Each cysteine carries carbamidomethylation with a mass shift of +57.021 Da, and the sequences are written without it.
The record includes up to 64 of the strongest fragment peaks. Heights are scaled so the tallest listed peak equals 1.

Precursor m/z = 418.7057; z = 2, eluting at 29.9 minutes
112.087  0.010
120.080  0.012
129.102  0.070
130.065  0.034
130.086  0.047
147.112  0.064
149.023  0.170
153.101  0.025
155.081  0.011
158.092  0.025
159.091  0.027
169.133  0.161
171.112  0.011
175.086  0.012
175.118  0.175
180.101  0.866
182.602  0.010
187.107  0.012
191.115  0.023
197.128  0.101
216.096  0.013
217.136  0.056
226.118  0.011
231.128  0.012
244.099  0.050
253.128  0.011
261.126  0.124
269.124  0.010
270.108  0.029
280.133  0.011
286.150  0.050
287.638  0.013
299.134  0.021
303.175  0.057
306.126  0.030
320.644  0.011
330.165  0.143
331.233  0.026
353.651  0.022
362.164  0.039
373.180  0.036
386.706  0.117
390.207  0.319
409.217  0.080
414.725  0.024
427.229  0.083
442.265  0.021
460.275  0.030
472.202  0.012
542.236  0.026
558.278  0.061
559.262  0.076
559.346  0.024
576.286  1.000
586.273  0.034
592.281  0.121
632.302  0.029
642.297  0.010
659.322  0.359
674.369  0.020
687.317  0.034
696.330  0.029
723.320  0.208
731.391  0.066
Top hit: IM[Oxidation]WSQR (80%); LM[Oxidation]WSQR (20%)
I/L variants: identical fragment masses.
Observed mass: 835.397 Da
Peak annotations (best match): imm(R-17) at 112.09, y1-17 at 158.09, imm(W) at 159.09, y1 at 175.12, b2-64 at 197.13, int(SQ) at 216.10, b2 at 261.13, y4-17^2+ at 280.13, y2-17 at 286.15, y2 at 303.18, y5-64^2+ at 330.17, y5-17^2+ at 353.65, y5^2+ at 362.16, y3-17 at 373.18, precursor-64^2+ at 386.71, y3 at 390.21, y4-18 at 558.28, y4-17 at 559.26, y4 at 576.29, y5-64 at 659.32, y5 at 723.32

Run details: Organism: Homo sapiens. Proteins were digested with trypsin. Fragmentation mode: HCD.